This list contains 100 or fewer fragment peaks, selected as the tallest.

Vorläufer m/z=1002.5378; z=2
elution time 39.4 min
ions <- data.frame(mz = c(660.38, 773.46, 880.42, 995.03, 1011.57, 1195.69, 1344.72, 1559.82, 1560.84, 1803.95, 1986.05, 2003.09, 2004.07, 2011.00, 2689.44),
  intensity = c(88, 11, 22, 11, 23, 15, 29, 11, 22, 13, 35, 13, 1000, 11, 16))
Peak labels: 660.38 is y6, 773.46 is y7 +L, 1011.57 is y9 +TH, 1195.69 is y11 +AI, 1559.82 is y14 +SYN, 1803.95 is y16 +ML, 880.42 is b8, 2004.07 is p
Peptide: SLMLSYNAITHLPAGIFR, 0.90
Cleavages seen: 7 of 17; Residues whose order the peaks leave open: S1-L2, M3-L4, S5-N7, T10-H11, P13-R18

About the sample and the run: Species: Homo sapiens. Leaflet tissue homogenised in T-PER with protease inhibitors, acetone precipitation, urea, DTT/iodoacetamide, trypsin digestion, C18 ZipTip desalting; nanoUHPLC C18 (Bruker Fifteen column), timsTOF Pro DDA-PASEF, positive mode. Digestion of the proteins employed trypsin.